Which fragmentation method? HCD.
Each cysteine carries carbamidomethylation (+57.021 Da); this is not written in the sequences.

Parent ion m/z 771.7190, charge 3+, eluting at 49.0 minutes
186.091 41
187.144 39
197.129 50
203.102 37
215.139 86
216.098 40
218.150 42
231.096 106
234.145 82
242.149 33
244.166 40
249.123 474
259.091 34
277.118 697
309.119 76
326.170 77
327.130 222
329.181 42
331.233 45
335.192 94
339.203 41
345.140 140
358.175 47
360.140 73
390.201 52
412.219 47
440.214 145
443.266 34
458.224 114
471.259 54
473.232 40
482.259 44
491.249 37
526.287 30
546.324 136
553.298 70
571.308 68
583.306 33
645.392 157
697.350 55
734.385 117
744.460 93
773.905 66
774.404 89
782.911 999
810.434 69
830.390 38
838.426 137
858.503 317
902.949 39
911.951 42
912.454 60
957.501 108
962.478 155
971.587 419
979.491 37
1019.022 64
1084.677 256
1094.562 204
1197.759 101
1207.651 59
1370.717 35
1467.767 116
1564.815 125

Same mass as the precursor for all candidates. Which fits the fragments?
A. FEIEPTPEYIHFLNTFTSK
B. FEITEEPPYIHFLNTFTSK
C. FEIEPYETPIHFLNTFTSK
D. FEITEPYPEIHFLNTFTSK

B, i.e. FEITEEPPYIHFLNTFTSK. b and y ion matches: 14 for A, 20 for B, 13 for C and 15 for D.

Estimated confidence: near certain, 99%
Assigned peaks: 234.145 = y2; 335.192 = y3; 482.259 = y4; 583.306 = y5; 697.350 = y6; 810.434 = y7; 957.501 = y8; 1094.562 = y9; 1207.651 = y10; 1370.717 = y11; 1467.767 = y12; 734.385 = y12^2; 1564.815 = y13; 782.911 = y13^2; 911.951 = y15^2; 962.478 = y16^2; 1019.022 = y17^2; 277.118 = b2; 390.201 = b3; 491.249 = b4; 773.905 = y13-H2O^2; 774.404 = y13-NH3^2; 838.426 = y14-H2O^2; 902.949 = y15-H2O^2; 249.123 = a2; 187.144 = IT-CO internal; 197.129 = IT-H2O internal; 203.102 = TE-CO internal; 215.139 = IT internal; 216.098 = NT internal; 231.096 = TE internal; 259.091 = EE internal; 329.181 = LNT internal; 358.175 = PPY internal; 360.140 = TEE internal; 471.259 = PPYI internal; 912.454 = y15^2 13C
Likely interfering peptide: ESQLLLNVVSQLAK (2+), giving 218.150 = y2; 331.233 = y3; 345.140 = b3; 458.224 = b4; 546.324 = y5; 571.308 = b5; 645.392 = y6; 744.460 = y7; 858.503 = y8; 971.587 = y9; 1084.677 = y10; 1197.759 = y11